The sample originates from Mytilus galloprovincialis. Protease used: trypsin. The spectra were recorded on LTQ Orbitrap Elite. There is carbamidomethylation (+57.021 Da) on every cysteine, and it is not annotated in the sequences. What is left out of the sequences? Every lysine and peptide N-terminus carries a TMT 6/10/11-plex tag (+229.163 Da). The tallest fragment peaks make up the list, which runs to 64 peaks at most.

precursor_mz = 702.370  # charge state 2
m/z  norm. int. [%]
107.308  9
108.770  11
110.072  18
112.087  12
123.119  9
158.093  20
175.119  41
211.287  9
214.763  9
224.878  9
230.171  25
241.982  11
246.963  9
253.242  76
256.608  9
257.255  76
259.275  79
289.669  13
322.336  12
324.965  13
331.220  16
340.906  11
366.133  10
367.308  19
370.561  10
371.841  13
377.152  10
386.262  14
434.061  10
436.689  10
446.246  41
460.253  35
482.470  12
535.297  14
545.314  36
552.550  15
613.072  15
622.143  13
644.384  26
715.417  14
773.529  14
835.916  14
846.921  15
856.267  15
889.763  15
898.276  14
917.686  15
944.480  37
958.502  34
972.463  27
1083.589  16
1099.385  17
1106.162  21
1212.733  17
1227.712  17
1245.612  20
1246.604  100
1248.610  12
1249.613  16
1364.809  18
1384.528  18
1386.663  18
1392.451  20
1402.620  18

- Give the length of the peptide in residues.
  It has 11 residues.

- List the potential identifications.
  TDVVANDLGDR
Confidence: 99%

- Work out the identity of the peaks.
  [(446.246, "b2"), (175.119, "y1"), (545.314, "b3"), (460.253, "y4"), (958.502, "y9"), (644.384, "b4"), (230.171, "intact tag"), (158.093, "y1-NH3"), (331.220, "b1"), (715.417, "b5"), (112.087, "R-NH3 immonium")]